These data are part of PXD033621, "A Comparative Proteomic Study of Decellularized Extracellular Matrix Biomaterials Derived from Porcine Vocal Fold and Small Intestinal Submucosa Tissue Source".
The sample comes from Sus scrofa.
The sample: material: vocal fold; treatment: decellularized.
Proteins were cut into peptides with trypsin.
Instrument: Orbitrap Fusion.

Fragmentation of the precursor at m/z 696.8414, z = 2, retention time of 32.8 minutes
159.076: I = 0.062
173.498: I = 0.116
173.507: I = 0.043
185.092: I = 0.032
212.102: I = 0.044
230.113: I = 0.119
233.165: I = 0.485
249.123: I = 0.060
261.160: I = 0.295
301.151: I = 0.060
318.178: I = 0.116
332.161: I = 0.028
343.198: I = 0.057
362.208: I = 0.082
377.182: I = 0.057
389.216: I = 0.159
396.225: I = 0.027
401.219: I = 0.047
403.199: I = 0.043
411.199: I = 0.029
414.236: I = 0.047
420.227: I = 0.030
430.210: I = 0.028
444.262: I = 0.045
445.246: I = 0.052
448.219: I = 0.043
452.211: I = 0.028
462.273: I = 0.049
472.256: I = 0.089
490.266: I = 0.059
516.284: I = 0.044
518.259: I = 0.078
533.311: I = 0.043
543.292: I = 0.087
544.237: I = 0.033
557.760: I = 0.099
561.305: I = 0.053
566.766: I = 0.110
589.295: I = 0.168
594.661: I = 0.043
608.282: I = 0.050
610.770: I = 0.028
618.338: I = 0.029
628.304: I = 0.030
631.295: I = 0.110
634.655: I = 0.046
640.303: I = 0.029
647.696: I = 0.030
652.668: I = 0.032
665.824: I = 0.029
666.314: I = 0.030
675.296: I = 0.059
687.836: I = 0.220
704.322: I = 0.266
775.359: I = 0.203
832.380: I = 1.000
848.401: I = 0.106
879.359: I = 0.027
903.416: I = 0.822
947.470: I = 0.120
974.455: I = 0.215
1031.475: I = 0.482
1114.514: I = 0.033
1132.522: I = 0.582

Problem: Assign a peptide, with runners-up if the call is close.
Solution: LFTGAAGADAEAGGGK (prob. 0.99)

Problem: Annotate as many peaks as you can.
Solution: int(TG) at 159.076, int(TGA-H2O) at 212.102, int(TGA) at 230.113, a2 at 233.165, int(FT) at 249.123, b2 at 261.160, y4-NH3 at 301.151, y4 at 318.178, b3 at 362.208, int(FTGA) at 377.182, y5 at 389.216, b4-H2O at 401.219, y11++ at 452.211, a5 at 462.273, b5-H2O at 472.256, b5 at 490.266, y6 at 518.259, a6 at 533.311, b6-H2O at 543.292, y14-H2O++ at 557.760, b6 at 561.305, y14++ at 566.766, y7 at 589.295, y15-H2O++ at 631.295, y15++ at 640.303, precursor-H2O++ at 687.836, y8 at 704.322, y9 at 775.359, y10 at 832.380, y11 at 903.416, y12 at 974.455, y13 at 1031.475, b13-H2O at 1114.514, b13 at 1132.522

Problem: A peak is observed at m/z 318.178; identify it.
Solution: For m/z 318.178, the assignment is y4: the last 4 residues (GGGK), charge 1+.

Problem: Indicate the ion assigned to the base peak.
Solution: m/z 832.380 is y10: the last 10 residues (GADAEAGGGK), charge 1+.